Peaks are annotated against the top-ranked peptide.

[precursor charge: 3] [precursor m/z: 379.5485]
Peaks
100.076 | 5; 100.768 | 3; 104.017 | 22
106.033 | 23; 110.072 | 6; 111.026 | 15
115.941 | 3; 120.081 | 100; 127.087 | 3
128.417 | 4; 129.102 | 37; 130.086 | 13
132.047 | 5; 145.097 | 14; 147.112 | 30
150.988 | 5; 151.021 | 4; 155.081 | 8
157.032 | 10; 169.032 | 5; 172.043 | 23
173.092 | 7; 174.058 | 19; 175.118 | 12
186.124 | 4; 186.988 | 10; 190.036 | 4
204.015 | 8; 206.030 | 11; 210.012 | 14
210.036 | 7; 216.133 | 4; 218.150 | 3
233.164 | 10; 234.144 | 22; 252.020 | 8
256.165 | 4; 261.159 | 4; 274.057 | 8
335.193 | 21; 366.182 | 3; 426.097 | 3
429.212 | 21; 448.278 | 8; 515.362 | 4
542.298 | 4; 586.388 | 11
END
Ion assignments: 120.081 -> F immonium, 129.102 -> y1-18, 130.086 -> y1-17, 147.112 -> y1, 186.124 -> b2, 216.133 -> y2-18, 234.144 -> y2, 335.193 -> y3, 429.212 -> b4, 448.278 -> y4, 542.298 -> b5
Peptide call: KGQDIFITSK 99%
Modifications: none
Theoretical neutral mass: 1135.6237 Da
Explained intensity: 46%
Bonds covered: 7 of 9
Order taken from the database: K1-G2, Q3-D4

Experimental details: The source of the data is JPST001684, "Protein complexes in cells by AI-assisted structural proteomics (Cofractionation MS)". The material is from Bacillus subtilis subsp. subtilis str. 168. Sample details: strain: 168. enzyme=trypsin. What were the spectra measured on? Q Exactive.